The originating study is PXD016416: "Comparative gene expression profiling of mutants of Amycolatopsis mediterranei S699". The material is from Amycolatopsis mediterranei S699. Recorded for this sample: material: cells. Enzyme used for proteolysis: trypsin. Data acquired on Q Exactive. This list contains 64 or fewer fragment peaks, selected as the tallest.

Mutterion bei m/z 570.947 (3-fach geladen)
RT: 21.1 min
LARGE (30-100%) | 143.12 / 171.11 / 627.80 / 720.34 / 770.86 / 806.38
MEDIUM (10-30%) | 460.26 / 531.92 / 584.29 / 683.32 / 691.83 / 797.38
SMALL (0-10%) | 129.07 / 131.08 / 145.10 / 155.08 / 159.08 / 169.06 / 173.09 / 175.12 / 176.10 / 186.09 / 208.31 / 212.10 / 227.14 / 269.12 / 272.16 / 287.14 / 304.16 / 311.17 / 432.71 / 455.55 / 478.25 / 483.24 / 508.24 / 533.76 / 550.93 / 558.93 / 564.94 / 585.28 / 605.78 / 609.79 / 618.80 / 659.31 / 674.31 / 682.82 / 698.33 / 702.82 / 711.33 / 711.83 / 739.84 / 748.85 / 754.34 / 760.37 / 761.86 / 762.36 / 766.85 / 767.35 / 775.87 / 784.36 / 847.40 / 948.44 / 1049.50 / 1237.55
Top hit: VATGQSTTTSTTDRER
Estimated probability: 0.99
Competing matches: none
PTMs: none; Elemental formula: C66H115N23O30; Monoisotopic mass: 1709.8180 Da; Share of listed intensity explained: 86%; Cleavages seen: 12 of 15; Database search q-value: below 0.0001; Order not fixed by the main ion series: S10-D13
What each peak is: y1 = 175.12; y2 = 304.16; y3 = 460.26; y7++ = 432.71; y8++ = 483.24; y9++ = 533.76; y10++ = 584.29; y11++ = 627.80; y12++ = 691.83; y13++ = 720.34; y14++ = 770.86; y15++ = 806.38; b2 = 171.11; b3 = 272.16; y2-NH3 = 287.14; y5-NH3 = 659.31; y7-NH3 = 847.40; y8-NH3 = 948.44; y9-NH3 = 1049.50; y11-H2O++ = 618.80; y12-H2O++ = 682.82; y12-NH3++ = 683.32; y13-H2O++ = 711.33; y13-NH3++ = 711.83; y14-H2O++ = 761.86; y14-NH3++ = 762.36; y15-H2O++ = 797.38; b4-H2O = 311.17; a2 = 143.12; precursor-H2O+++ = 564.94; int TG-CO = 131.08; int AT-CO = 145.10; int AT-H2O = 155.08; int TG = 159.08; int AT = 173.09; int GQ = 186.09